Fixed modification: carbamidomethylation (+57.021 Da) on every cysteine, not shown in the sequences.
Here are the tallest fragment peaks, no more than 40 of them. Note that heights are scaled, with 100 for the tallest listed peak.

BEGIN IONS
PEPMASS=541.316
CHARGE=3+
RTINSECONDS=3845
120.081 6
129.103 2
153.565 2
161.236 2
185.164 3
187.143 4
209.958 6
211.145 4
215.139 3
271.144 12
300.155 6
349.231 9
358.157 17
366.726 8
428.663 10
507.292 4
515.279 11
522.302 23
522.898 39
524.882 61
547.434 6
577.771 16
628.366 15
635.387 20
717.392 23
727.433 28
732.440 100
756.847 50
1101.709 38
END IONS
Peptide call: KSAEVLVYPIFTVR
Confidence: 0.90
Mods: none
Chemical formula: C77H124N18O20
Monoisotopic mass: 1620.9239 Da
Matched intensity: 42%
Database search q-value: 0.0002
Stretches of unproven order: K1-V5, F11-R14
Peaks accounted for: 522.302 (y4) | 635.387 (y5) | 732.440 (y6) | 366.726 (y6²⁺) | 515.279 (b5) | 628.366 (b6) | 727.433 (b7) | 211.145 (internal PI) | 300.155 (internal AEV) | 120.081 (immonium F)

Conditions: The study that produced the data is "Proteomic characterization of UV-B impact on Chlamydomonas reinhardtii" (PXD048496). Organism(s): Chlamydomonas reinhardtii. Sample details: material: cells, membrane-enriched pellet; treatment: UV-B; time: 16 h; medium: High Salt Medium. Peptides were produced with trypsin as the protease. Instrument used: Q Exactive HF.